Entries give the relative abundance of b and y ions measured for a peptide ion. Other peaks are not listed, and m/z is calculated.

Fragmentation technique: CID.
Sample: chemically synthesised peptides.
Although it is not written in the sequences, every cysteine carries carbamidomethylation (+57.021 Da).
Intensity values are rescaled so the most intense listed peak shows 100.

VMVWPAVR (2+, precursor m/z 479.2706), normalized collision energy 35
175.1190|2 = y1
221.6423|1 = y4²⁺
231.1162|47 = b2
274.1874|1 = y2
314.6819|1 = y5²⁺
330.1846|27 = b3
345.2245|1 = y3
364.2161|24 = y6²⁺
429.7364|6 = y7²⁺
442.2773|54 = y4
516.2639|22 = b4
613.3167|1 = b5
628.3566|63 = y5
684.3538|1 = b6
727.4250|100 = y6
783.4222|2 = b7
858.4655|2 = y7

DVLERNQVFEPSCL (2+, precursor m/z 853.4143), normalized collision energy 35
292.1326|5 = y2
328.1867|1 = b3
379.1646|3 = y3
428.2196|1 = b7²⁺
457.2293|1 = b4
476.2173|69 = y4
551.2880|1 = b9²⁺
605.2599|17 = y5
613.3304|3 = b5
615.8093|1 = b10²⁺
625.3033|1 = y10²⁺
689.8246|1 = y11²⁺
707.8517|1 = b12²⁺
727.3734|2 = b6
746.3666|5 = y12²⁺
752.3284|21 = y6
787.8670|13 = b13²⁺
795.9009|1 = y13²⁺
855.4319|1 = b7
954.5003|31 = b8
979.4553|1 = y8
1093.4983|2 = y9
1101.5687|37 = b9
1230.6113|100 = b10
1249.5994|2 = y10
1327.6641|1 = b11
1378.6420|1 = y11
1414.6962|3 = b12
1491.7261|1 = y12

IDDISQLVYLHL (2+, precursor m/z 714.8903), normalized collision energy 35
229.1183|2 = b2
269.1608|10 = y2
344.1452|13 = b3
379.2340|1 = y6²⁺
382.2449|6 = y3
443.2633|1 = y7²⁺
457.2293|6 = b4
486.7793|1 = y8²⁺
543.3213|1 = y9²⁺
544.2613|3 = b5
545.3082|100 = y4
600.8348|1 = y10²⁺
644.3766|28 = y5
649.3430|25 = b11²⁺
658.3483|2 = y11²⁺
672.3199|8 = b6
757.4607|18 = y6
785.4039|14 = b7
884.4724|57 = b8
885.5193|29 = y7
972.5513|44 = y8
1047.5356|7 = b9
1085.6354|4 = y9
1160.6198|7 = b10
1200.6624|8 = y10
1297.6787|1 = b11
1315.6892|2 = y11

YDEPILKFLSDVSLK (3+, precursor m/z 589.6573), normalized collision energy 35
223.6523|1 = y4²⁺
260.1969|1 = y2
279.0975|24 = b2
281.1658|1 = y5²⁺
324.6818|2 = y6²⁺
347.2289|2 = y3
381.2238|2 = y7²⁺
408.1401|13 = b3
430.2316|1 = b7²⁺
446.2973|9 = y4
454.7580|4 = y8²⁺
505.1929|1 = b4
518.8055|13 = y9²⁺
560.3079|5 = b9²⁺
561.3243|8 = y5
575.3475|6 = y10²⁺
603.8239|1 = b10²⁺
618.2770|2 = b5
631.8896|4 = y11²⁺
648.3563|38 = y6
661.3373|3 = b11²⁺
680.4160|100 = y12²⁺
731.3610|7 = b6
744.9373|69 = y13²⁺
754.3876|1 = b13²⁺
761.4404|8 = y7
802.4507|49 = y14²⁺
859.4560|2 = b7
908.5088|9 = y8
1006.5244|3 = b8
1036.6038|1 = y9
1119.6085|1 = b9
1149.6877|1 = y10
1206.6405|1 = b10
1262.7719|1 = y11
1321.6675|1 = b11
1488.8672|1 = y13

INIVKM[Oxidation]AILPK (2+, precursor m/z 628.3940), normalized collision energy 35
228.1343|45 = b2
244.1656|39 = y2
271.1891|3 = y5²⁺
341.2183|18 = b3
357.2496|18 = y3
358.2122|2 = b6²⁺
408.7542|6 = y7²⁺
440.2867|9 = b4
450.2728|2 = b8²⁺
458.2884|3 = y8²⁺
470.3337|5 = y4
506.8148|3 = b9²⁺
514.8304|26 = y9²⁺
541.3708|11 = y5
555.3412|5 = b10²⁺
568.3817|4 = b5
571.8519|29 = y10²⁺
688.4062|17 = y6
715.4171|3 = b6
786.4542|5 = b7
816.5012|26 = y7
899.5383|25 = b8
915.5696|35 = y8
1012.6224|66 = b9
1028.6537|100 = y9
1109.6752|9 = b10
1142.6965|1 = y10

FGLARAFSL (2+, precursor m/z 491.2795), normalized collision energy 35
132.1019|1 = y1
205.0972|20 = b2
219.1339|55 = y2
273.1634|9 = b5²⁺
297.1739|1 = y5²⁺
308.6819|1 = b6²⁺
318.1812|15 = b3
366.2024|10 = y3
382.2161|5 = b7²⁺
389.2183|28 = b4
389.2345|28 = y7²⁺
417.7452|3 = y8²⁺
425.7321|59 = b8²⁺
437.2395|5 = y4
545.3195|16 = b5
593.3406|27 = y5
616.3566|20 = b6
664.3777|60 = y6
763.4250|100 = b7
777.4617|31 = y7
834.4832|20 = y8
850.4570|39 = b8

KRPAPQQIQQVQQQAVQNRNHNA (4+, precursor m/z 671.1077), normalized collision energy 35
204.0979|1 = y2
204.4385|1 = y5³⁺
226.8064|2 = b6³⁺
227.1503|2 = b4²⁺
228.1035|2 = y4²⁺
275.6766|2 = b5²⁺
285.1390|7 = y7³⁺
285.2033|7 = b2
306.1541|1 = y5²⁺
307.1873|1 = b8³⁺
318.1618|1 = y8³⁺
339.7059|8 = b6²⁺
341.1568|4 = y3
341.8408|1 = y9³⁺
349.8734|1 = b9³⁺
363.1755|1 = y6²⁺
382.2561|2 = b3
384.5270|2 = y10³⁺
392.5596|1 = b10³⁺
403.7352|18 = b7²⁺
425.5825|3 = b11³⁺
427.2048|3 = y7²⁺
427.2132|3 = y11³⁺
453.2932|9 = b4
455.1997|3 = y4
460.2773|45 = b8²⁺
468.2686|6 = b12³⁺
476.7390|4 = y8²⁺
510.9548|4 = b13³⁺
512.2576|4 = y9²⁺
524.3065|24 = b9²⁺
545.6084|5 = y14³⁺
550.3460|5 = b5
553.6411|5 = b14³⁺
576.2869|6 = y10²⁺
577.3201|13 = b15³⁺
588.2946|31 = y15³⁺
588.3358|31 = b10²⁺
610.3428|2 = b16³⁺
611.3008|6 = y5
637.8701|20 = b11²⁺
640.3162|19 = y11²⁺
678.4045|11 = b6
691.0434|1 = b18³⁺
701.8993|7 = b12²⁺
704.3455|29 = y12²⁺
711.3616|1 = y18³⁺
725.3438|6 = y6
743.0771|1 = b19³⁺
743.7126|17 = y19³⁺
753.8796|56 = y13²⁺
765.9286|6 = b13²⁺
767.3916|3 = y20³⁺
781.0914|8 = b20³⁺
799.7426|18 = y21³⁺
806.4631|14 = b7
817.9089|72 = y14²⁺
826.7777|27 = b21³⁺
829.9579|7 = b14²⁺
851.7762|8 = y22³⁺
853.4023|9 = y7
864.7920|19 = b22³⁺
865.4764|19 = b15²⁺
881.9382|100 = y15²⁺
915.0107|4 = b16²⁺
919.5472|12 = b8
938.4802|53 = y16²⁺
952.4708|5 = y8
1002.5095|15 = y17²⁺
1023.5079|4 = y9
1047.6058|3 = b9
1066.5388|1 = y18²⁺
1150.5837|1 = y20²⁺
1151.5664|3 = y10
1171.1334|2 = b20²⁺
1175.6643|1 = b10
1239.6628|1 = b21²⁺
1274.7328|1 = b11
1279.6250|1 = y11
1407.6836|1 = y12
1506.7520|1 = y13

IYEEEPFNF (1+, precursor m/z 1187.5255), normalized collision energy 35
406.1973|1 = b3
427.1976|1 = y3
524.2504|100 = y4
535.2399|1 = b4
653.2930|8 = y5
664.2825|10 = b5
761.3352|5 = b6
782.3356|5 = y6
908.4036|17 = b7
911.3781|6 = y7
1022.4465|53 = b8
1074.4415|1 = y8

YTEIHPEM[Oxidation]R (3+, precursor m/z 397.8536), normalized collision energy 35
175.1190|1 = y1
226.1021|1 = y3²⁺
265.1183|27 = b2
274.6285|22 = y4²⁺
322.1544|8 = y2
322.6556|8 = b5²⁺
343.1580|12 = y5²⁺
399.7000|1 = y6²⁺
435.7032|1 = b7²⁺
451.1969|1 = y3
464.2213|100 = y7²⁺
507.2449|1 = b4
509.2209|1 = b8²⁺
514.7451|99 = y8²⁺
548.2497|26 = y4
644.3038|4 = b5
685.3086|2 = y5
798.3927|1 = y6
870.3992|1 = b7